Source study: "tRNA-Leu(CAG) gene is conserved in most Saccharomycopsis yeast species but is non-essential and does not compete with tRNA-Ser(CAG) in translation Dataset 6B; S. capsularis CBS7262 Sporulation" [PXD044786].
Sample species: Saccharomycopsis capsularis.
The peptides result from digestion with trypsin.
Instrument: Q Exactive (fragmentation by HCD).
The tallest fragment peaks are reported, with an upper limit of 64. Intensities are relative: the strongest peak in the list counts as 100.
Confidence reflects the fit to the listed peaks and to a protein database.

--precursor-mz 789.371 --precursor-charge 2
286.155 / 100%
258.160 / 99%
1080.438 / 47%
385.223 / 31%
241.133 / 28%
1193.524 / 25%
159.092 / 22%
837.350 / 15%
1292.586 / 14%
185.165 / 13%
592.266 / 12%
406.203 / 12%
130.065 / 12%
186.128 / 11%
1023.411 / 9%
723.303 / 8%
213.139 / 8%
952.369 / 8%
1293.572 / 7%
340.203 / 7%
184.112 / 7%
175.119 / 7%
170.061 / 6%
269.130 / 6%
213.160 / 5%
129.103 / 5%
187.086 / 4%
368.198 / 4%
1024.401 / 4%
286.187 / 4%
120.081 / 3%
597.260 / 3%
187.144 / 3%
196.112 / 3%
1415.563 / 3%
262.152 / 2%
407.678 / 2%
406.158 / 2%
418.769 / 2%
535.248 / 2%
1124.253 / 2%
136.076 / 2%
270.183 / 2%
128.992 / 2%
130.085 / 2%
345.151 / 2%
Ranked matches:
1. WVVVGAENMGEGSSR (0.99)
Share of listed intensity explained: 61%; Bond coverage: 9 of 14; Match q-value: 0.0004; From protein: Aconitate hydratase, mitochondrial (DASC09_030410, A0AAV5QMB7); Observed mass: 1576.727 Da
Identified fragments: 159.092 immonium W, 175.119 y1, 258.160 a2, 262.152 y2, 286.155 b2, 385.223 b3, 406.203 y4, 535.248 y5, 592.266 y6, 597.260 y12 2+, 723.303 y7, 837.350 y8, 1193.524 y12, 1292.586 y13